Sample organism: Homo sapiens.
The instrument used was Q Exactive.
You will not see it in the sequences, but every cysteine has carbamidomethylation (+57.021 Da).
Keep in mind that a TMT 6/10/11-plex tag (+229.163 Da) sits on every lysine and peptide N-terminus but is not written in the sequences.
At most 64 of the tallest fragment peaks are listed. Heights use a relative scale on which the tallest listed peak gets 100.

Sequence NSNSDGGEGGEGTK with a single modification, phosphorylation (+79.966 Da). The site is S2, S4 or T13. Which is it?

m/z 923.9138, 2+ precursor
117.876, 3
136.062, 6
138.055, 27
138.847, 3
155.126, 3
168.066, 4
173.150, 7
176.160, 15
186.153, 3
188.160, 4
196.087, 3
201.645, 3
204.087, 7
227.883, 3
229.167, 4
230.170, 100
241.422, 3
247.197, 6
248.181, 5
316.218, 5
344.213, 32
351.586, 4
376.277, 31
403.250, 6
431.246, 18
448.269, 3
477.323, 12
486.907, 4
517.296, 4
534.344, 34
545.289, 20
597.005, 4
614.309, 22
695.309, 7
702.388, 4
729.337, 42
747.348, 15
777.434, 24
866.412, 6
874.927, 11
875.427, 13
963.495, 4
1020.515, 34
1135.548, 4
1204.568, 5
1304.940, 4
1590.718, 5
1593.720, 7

S4 is the modified position, so the peptide reads NSNS(+79.97)DGGEGGEGTK. ion(s): b2 at 431.246 and b3 at 545.289 | fits: S4 | does not fit: S2. Evidence: y3 at 534.344, y6 at 777.434 and y9 at 1020.515. Fits S4. Does not fit T13.

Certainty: secure
Marked peaks: 376.277 -> y1; 477.323 -> y2; 534.344 -> y3; 777.434 -> y6; 963.495 -> y8; 1020.515 -> y9; 1135.548 -> y10; 344.213 -> b1; 431.246 -> b2; 545.289 -> b3; 1204.568 -> y11-H3PO4; 614.309 -> b4-H3PO4; 729.337 -> b5-H3PO4; 316.218 -> a1; 403.250 -> a2; 517.296 -> a3; 874.927 -> prec-H3PO4^2; 230.170 -> tag ion; 875.427 -> prec-H3PO4^2 13C